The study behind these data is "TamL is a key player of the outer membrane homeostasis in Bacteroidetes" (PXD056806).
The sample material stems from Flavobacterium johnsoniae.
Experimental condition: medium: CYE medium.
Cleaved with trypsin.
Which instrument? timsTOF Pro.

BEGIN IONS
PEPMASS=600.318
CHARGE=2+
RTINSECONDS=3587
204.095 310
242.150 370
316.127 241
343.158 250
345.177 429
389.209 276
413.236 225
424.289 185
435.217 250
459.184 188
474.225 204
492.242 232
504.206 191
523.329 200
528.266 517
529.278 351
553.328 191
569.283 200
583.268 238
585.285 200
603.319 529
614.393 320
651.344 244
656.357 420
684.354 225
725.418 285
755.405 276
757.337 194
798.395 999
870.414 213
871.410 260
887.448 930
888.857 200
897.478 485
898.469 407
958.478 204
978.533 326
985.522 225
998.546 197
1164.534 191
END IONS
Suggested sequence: AGIAPLTTDGVNA (near certain, 99%)
PTMs: none
Bond coverage: 6 of 12
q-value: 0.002
Organism: Flavobacterium johnsoniae
Order not shown by the fragments: A1-I3, P5-L6, D9-G10, N12-A13
Fragment assignments: 204.095: y(2); 887.448: y(9); 958.478: y(10); 242.150: b(3); 523.329: b(6); 725.418: b(8); 897.478: b(10); 343.158: y(4)-NH3; 870.414: y(9)-NH3; 978.533: b(11)-H2O; 528.266: int(PLTTD); 585.285: int(PLTTDG)